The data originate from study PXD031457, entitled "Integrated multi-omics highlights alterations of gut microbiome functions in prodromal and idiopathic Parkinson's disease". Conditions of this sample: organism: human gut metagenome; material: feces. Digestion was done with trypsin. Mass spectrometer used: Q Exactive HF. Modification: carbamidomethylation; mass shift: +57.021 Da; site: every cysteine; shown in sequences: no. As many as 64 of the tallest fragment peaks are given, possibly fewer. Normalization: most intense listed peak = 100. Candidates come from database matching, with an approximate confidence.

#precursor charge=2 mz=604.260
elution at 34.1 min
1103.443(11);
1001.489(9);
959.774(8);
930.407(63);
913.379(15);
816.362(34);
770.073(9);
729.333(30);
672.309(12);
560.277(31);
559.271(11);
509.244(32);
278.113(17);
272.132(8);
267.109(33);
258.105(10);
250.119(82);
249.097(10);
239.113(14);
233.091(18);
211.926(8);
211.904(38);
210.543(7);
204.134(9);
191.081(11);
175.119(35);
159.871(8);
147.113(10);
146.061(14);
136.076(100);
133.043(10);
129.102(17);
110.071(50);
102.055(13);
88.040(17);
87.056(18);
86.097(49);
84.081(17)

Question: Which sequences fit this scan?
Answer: {"NYNSGYGYNR": "very high, 99%"}

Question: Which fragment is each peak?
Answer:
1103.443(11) none;
1001.489(9) none;
959.774(8) none;
930.407(63) y8;
913.379(15) y8-NH3;
816.362(34) y7;
770.073(9) none;
729.333(30) y6;
672.309(12) y5;
560.277(31) none;
559.271(11) none;
509.244(32) y4;
278.113(17) b2;
272.132(8) y2-NH3;
267.109(33) none;
258.105(10) none;
250.119(82) a2;
249.097(10) none;
239.113(14) none;
233.091(18) none;
211.926(8) none;
211.904(38) none;
210.543(7) none;
204.134(9) none;
191.081(11) none;
175.119(35) y1;
159.871(8) none;
147.113(10) none;
146.061(14) none;
136.076(100) imm(Y);
133.043(10) none;
129.102(17) none;
110.071(50) none;
102.055(13) none;
88.040(17) none;
87.056(18) a1;
86.097(49) none;
84.081(17) none